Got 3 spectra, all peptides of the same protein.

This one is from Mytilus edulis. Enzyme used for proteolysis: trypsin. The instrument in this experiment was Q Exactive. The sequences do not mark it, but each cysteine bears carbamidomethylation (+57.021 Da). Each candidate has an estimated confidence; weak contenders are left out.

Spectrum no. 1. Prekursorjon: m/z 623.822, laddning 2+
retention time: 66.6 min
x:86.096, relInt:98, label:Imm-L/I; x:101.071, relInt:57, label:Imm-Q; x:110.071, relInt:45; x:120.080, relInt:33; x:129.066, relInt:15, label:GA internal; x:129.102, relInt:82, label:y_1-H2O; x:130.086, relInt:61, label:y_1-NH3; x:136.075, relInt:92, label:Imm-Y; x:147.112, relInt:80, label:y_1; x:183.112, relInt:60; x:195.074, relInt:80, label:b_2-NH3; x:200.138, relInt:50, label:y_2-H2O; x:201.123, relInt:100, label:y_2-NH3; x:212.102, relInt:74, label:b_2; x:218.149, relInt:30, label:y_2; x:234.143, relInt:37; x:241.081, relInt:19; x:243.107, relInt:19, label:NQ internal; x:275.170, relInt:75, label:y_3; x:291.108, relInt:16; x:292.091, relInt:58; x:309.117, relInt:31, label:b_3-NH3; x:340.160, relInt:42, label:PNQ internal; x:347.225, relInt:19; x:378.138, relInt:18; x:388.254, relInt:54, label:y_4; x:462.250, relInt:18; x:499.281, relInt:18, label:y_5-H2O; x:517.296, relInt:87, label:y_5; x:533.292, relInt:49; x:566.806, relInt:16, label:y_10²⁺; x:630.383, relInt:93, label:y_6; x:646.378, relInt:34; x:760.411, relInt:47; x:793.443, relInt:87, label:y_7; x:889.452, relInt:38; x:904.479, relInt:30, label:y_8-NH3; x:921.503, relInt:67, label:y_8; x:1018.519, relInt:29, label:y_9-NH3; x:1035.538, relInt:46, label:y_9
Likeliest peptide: NPNQYLELGAK (confident, 99%)

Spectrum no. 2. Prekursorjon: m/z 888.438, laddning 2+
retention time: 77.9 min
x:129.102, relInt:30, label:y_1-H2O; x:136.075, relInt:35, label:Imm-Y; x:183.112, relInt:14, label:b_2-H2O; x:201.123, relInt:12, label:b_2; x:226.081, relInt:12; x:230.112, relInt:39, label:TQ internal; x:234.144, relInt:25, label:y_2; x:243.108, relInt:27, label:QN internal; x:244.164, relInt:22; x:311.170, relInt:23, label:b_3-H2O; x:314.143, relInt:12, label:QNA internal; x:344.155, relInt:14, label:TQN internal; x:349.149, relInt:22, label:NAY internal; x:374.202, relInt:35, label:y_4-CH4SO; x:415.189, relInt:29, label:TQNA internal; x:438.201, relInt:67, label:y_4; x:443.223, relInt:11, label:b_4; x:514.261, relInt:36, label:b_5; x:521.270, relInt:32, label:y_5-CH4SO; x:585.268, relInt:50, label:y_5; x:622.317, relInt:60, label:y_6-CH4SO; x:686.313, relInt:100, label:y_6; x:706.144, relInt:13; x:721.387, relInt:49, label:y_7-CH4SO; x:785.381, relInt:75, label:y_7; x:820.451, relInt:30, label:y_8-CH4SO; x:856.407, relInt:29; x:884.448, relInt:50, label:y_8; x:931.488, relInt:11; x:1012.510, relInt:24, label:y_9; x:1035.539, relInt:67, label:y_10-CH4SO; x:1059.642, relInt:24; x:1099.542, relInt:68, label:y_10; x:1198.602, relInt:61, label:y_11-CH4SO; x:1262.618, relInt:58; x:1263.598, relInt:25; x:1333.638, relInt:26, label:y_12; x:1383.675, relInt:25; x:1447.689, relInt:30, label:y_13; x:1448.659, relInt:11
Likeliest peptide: VTQNAYSQVVTFGM[Oxidation]SK (confident, 99%)

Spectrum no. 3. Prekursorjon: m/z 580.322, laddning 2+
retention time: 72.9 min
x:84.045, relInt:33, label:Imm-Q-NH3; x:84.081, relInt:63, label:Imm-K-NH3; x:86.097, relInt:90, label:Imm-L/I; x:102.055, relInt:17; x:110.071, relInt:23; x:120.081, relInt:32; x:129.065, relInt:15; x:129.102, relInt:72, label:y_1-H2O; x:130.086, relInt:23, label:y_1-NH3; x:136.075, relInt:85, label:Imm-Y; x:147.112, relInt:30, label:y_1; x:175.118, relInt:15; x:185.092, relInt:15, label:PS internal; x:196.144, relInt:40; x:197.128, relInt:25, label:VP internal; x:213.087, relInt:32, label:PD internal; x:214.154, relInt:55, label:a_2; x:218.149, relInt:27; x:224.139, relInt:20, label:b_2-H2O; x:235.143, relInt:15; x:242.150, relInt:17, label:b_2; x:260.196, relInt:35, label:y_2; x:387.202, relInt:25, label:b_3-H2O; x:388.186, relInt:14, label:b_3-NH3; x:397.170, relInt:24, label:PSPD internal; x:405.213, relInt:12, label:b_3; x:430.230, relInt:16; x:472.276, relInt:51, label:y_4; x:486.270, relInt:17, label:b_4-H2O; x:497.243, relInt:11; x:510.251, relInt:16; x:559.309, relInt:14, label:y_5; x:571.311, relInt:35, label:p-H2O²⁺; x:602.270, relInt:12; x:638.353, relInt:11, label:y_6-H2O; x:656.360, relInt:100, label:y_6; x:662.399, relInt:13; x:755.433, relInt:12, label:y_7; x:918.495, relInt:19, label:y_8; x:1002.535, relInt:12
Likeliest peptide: QIYVPSPDIK (confident, 99%)

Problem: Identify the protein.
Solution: AFG3 (MEDL_41288, A0A8S3TA38).